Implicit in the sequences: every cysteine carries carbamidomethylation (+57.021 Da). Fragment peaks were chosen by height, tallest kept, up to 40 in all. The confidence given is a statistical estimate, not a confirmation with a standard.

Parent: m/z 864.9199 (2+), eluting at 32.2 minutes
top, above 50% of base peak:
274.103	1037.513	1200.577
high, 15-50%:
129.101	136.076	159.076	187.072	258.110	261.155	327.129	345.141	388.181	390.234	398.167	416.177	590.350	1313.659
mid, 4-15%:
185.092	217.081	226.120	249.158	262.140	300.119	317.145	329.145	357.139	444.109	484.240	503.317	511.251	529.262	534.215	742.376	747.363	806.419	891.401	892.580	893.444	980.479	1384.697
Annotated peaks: 262.14: y2+ +DK, 390.23: y3+ +K, 503.32: y4+ +L, 590.35: y5+ +S, 806.42: y7+ +SE, 980.48: y9+ +SS, 1037.51: y10+ +G, 1200.58: y11+ +Y, 1313.66: y12+ +L, 1384.70: y13+ +A, 159.08: b2+ +SA, 274.10: b3+ +D, 345.14: b4+ +A, 416.18: b5+ +A, 529.26: b6+ +L, 129.10: y1-H2O+, 327.13: b4-H2O+, 398.17: b5-H2O+, 511.25: b6-H2O+, 317.15: a4+, 388.18: a5+, 187.07: AD internal, 217.08: SE internal, 258.11: ADA internal, 329.15: ADAA internal, 136.08: immonium Y
Putative peptide: SADAALYGSSSESLKDK
Reliability: 0.99
Could also be: none
Modifications: none
Chemical formula: C72H117N19O30
Cleavages seen: 12 of 16
Measured neutral mass: 1727.825 Da
Stretches of unproven order: S1-A2, S11-E12, D16-K17

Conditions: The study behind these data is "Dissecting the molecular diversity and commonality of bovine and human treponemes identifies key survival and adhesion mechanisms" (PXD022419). Recorded for this sample: material: cell pellet. Enzymatic digestion was performed using trypsin. The instrument in this experiment was Q Exactive.